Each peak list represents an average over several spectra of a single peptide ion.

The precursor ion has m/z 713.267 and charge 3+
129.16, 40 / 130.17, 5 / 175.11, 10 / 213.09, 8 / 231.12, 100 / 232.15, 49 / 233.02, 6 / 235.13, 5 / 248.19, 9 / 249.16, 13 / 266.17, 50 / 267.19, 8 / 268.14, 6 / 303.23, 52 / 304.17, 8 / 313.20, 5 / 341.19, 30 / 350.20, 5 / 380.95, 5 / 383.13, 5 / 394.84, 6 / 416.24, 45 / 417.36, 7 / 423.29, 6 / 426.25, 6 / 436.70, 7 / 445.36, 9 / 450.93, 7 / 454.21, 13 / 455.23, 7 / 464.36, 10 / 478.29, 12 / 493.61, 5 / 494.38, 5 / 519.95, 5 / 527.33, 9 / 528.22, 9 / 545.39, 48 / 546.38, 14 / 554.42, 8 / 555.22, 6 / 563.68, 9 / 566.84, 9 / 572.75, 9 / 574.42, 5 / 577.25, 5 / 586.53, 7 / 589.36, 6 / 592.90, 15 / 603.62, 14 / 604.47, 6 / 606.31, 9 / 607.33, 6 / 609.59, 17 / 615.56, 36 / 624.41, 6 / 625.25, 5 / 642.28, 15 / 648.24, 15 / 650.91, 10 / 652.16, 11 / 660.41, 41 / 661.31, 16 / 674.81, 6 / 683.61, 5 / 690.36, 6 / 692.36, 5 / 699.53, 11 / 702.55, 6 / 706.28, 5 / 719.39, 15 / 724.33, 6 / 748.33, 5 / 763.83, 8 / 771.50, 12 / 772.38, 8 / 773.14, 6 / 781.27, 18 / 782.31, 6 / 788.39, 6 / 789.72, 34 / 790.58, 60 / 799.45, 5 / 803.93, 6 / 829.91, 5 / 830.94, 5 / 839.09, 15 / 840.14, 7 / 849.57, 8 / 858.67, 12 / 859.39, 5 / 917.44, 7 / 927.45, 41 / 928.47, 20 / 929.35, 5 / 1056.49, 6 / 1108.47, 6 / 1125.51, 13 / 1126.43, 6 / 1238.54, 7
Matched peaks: y1 = 175.11, y2 = 232.15, y3 = 303.23, y4 = 416.24, y5 = 545.39, y6 = 660.41, b2 = 266.17, b4 = 478.29, b5 = 606.31, b6 = 719.39, y5-H2O = 527.33, y5-NH3 = 528.22, y6-H2O = 642.28, b2-H2O = 248.19, b2-NH3 = 249.16, b5-NH3 = 589.36, b8-H3PO4 = 917.44, b12-H3PO4++ = 748.33, y4 iso1 = 417.36, y5 iso1 = 546.38, y6 iso1 = 661.31
Best hit: KHPDQLS[+79.9663]ES[+79.9663]S[+79.9663]EDELAGR
Assignment confidence: 99%
Other candidates: none in contention
Modifications: phosphorylation on S7, phosphorylation on S9 and phosphorylation on S10 | Molecular formula: C77H127N24O41P3 | Theoretical neutral mass: 2136.7803 Da | Explained intensity: 33% | Backbone bonds with an ion: 10 of 16 | Order not fixed by the main ion series: K1-H2, P3-D4, S7-E11

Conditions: Species: Zea mays. Fragmented by HCD. Fragment m/z values are accurate only to about 0.5.